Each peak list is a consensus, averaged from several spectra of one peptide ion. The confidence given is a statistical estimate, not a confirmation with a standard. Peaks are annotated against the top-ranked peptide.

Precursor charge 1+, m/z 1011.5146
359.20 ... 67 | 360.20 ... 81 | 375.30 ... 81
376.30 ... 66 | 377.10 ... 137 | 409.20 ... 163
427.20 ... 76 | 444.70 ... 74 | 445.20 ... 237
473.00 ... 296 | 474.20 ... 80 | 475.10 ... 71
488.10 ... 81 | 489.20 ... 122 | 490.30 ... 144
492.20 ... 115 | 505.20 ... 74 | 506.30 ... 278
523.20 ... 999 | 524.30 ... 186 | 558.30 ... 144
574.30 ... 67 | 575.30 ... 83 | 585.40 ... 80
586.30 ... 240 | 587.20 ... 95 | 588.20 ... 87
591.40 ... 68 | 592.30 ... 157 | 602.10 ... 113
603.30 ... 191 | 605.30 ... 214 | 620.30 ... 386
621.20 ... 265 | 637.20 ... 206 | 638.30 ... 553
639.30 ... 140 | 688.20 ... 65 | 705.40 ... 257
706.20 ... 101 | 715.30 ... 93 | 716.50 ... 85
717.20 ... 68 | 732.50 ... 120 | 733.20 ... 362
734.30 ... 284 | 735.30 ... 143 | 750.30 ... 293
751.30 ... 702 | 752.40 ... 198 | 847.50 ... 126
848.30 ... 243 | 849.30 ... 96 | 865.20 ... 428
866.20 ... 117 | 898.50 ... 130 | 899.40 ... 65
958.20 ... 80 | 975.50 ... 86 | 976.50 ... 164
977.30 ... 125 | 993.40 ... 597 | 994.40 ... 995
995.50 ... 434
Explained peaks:
409.20 → y_3
523.20 → y_4
638.30 → y_5
751.30 → y_6
489.20 → b_4
603.30 → b_5
750.30 → b_6
620.30 → y_5-H2O
575.30 → a_5
993.40 → parent-H2O
994.40 → parent-NH3
524.30 → y_4 13C
639.30 → y_5 13C
752.40 → y_6 13C
Shortlist:
1) LFIDNFDK	confident
Chemical formula: C48H70N10O14
Share of listed intensity explained: 43%
Source protein: Phosphoenolpyruvate carboxykinase (ATP) (pckA, P22259)
Location: 516-523
Residues whose order the peaks leave open: L1-F2, D7-K8

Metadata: Biological source: Escherichia coli. Fragmentation type: CID. Fragments were measured at unit resolution, so match them within 0.5 m/z.